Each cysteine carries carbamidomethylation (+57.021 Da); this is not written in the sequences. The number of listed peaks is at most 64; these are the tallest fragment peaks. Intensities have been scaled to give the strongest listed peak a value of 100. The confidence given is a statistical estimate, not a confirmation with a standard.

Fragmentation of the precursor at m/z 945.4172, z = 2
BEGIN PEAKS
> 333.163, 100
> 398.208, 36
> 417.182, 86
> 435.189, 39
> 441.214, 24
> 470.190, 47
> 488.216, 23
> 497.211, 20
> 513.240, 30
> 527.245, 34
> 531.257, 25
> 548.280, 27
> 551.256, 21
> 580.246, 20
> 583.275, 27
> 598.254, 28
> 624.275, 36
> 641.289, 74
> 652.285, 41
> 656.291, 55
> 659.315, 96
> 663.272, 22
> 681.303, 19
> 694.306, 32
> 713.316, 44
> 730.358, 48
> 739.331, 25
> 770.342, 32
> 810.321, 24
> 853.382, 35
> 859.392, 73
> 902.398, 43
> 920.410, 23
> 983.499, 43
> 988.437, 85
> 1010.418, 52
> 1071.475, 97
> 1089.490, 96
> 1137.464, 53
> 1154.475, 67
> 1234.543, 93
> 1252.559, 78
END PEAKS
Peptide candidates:
1. AFNPTQAEETYSM(ox)VTAN (prob. 99%)
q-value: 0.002
Protein: Photosystem II D2 protein (psbD, P56761)
Position in protein: 235-251
Precursor neutral mass: 1888.820 Da
Cleavage: one end was not made by the enzyme
Residues whose order the peaks leave open: A1-T5, M13-N17
Assigned peaks:
BEGIN PEAKS
> 333.163, 100 ?
> 398.208, 36 internal-PTQA
> 417.182, 86 ?
> 435.189, 39 ?
> 441.214, 24 internal-NPTQ
> 470.190, 47 ?
> 488.216, 23 ?
> 497.211, 20 internal-YSM(ox)V
> 513.240, 30 b5-H2O
> 527.245, 34 internal-PTQAE
> 531.257, 25 b5
> 548.280, 27 ?
> 551.256, 21 y5
> 580.246, 20 ?
> 583.275, 27 ?
> 598.254, 28 ?
> 624.275, 36 ?
> 641.289, 74 ?
> 652.285, 41 ?
> 656.291, 55 internal-PTQAEE
> 659.315, 96 b6
> 663.272, 22 ?
> 681.303, 19 ?
> 694.306, 32 ?
> 713.316, 44 b7-NH3
> 730.358, 48 b7
> 739.331, 25 ?
> 770.342, 32 ?
> 810.321, 24 ?
> 853.382, 35 ?
> 859.392, 73 b8
> 902.398, 43 y8
> 920.410, 23 ?
> 983.499, 43 ?
> 988.437, 85 b9
> 1010.418, 52 ?
> 1071.475, 97 b10-H2O
> 1089.490, 96 b10
> 1137.464, 53 ?
> 1154.475, 67 ?
> 1234.543, 93 b11-H2O
> 1252.559, 78 b11
END PEAKS

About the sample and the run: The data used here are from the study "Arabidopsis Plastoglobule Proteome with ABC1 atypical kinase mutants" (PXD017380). Sample source (organism): Arabidopsis thaliana. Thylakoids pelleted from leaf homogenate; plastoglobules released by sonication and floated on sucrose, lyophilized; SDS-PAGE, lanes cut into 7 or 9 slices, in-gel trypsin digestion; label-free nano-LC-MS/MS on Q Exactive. Recorded for this sample: strain: Col-0; time: 2.5 weeks growth; medium: soil, 16 hour photoperiod. The digestion used trypsin. The instrument used was Q Exactive.